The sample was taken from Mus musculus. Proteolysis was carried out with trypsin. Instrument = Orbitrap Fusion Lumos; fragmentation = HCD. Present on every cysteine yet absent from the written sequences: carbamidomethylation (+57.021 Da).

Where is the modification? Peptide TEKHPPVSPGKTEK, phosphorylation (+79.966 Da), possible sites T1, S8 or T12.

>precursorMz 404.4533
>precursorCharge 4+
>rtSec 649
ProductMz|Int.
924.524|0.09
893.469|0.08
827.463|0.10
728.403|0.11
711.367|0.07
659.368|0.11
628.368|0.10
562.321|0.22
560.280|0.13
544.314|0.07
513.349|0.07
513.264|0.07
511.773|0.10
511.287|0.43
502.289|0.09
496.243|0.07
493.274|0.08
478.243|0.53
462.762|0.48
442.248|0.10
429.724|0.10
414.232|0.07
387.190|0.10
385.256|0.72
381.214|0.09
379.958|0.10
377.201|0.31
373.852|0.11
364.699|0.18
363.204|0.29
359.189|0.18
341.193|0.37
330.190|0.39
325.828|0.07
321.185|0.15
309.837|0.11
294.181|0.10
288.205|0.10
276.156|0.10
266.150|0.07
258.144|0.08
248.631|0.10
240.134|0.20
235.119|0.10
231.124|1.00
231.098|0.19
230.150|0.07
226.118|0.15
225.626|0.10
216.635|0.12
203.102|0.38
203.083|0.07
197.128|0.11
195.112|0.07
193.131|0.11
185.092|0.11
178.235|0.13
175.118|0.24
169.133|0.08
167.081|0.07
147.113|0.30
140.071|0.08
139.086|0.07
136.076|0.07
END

Assigned site S8: TEKHPPVS(+79.97)PGKTEK. y6^2+ at 330.190, y3 at 377.201 and y5 at 562.321 can be explained by S8 but not by T12. b2 at 231.098, y10^3+ at 373.852 and y10^2+ at 560.280 can be explained by S8 but not by T1.

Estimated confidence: 99%
Marked peaks:
y1 147.113
y2 276.156
y3 377.201
y5 562.321
y6 659.368
y6^2+ 330.190
y10^2+ 560.280
y10^3+ 373.852
b2 231.098
b3 359.189
b4 496.243
b4^2+ 248.631
y2-18 258.144
y5-18 544.314
y6-18^2+ 321.185
y7-98 728.403
y7-98^2+ 364.699
y8-98 827.463
y8-98^2+ 414.232
y9-98 924.524
y9-98^2+ 462.762
y10-98^2+ 511.287
b4-18 478.243
b8-98^2+ 429.724
a2 203.102
precursor-98^4+ 379.958
internal PV-28 169.133
internal PP 195.112
internal PV 197.128
internal KT 230.150
internal HP 235.119
internal PPV 294.181
internal PGKTE 513.264